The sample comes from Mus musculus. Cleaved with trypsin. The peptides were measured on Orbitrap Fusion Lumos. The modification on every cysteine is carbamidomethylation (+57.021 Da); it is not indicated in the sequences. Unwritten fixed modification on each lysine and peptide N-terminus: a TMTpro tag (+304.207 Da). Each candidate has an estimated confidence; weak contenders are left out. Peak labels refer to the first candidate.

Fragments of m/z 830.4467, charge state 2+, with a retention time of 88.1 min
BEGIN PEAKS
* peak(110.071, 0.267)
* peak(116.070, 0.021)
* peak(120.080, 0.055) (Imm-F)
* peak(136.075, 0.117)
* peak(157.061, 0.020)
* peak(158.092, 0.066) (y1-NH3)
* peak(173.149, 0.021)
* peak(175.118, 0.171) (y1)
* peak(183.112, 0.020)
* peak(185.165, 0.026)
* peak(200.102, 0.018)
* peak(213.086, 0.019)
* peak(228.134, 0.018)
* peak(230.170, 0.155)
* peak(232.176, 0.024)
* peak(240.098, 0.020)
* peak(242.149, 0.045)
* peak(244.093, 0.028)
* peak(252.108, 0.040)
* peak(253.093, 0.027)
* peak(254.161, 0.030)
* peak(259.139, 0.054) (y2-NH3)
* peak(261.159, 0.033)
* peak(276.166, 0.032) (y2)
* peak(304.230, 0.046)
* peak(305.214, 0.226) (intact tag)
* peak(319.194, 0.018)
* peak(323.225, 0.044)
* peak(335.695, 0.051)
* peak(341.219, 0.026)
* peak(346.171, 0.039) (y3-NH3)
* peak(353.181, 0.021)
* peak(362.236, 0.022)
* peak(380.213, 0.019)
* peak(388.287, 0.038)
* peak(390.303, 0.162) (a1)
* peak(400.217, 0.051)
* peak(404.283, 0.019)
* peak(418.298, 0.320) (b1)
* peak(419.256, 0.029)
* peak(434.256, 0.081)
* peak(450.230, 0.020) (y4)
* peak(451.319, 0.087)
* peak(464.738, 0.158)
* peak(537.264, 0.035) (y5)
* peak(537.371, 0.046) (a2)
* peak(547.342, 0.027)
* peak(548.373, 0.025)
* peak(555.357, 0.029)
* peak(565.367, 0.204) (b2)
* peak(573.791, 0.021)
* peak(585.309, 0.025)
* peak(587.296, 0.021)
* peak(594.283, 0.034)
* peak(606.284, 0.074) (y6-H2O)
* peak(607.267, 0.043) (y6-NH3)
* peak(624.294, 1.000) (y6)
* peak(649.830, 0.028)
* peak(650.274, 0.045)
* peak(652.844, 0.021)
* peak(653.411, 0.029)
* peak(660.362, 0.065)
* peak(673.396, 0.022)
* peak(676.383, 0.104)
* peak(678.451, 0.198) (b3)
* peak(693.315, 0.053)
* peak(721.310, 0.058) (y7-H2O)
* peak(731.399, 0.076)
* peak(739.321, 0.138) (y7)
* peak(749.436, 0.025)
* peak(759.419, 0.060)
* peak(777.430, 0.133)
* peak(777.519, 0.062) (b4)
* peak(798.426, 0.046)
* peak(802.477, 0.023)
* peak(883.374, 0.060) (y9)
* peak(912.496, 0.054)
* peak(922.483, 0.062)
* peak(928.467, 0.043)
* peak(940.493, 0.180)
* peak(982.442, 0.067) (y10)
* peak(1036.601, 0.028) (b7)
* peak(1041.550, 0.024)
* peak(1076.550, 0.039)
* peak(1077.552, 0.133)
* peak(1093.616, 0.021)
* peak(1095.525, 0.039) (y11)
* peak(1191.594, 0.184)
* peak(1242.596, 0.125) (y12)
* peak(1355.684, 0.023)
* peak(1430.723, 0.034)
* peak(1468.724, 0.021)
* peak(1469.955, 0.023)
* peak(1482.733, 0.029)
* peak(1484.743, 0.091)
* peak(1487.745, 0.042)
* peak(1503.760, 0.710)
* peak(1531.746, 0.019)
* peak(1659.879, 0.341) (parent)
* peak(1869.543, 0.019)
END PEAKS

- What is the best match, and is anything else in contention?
  * LFIVGSN(+0.98)SSSSTR (99%)

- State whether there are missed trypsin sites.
  It has none.

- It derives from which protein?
  Glutamate--cysteine ligase regulatory subunit (Gclm, O09172), residues 95 to 107.

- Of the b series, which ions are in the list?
  b1, b2, b3, b4 and b7.

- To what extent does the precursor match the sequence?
  Error -0.7 ppm vs. calculated m/z 830.4473.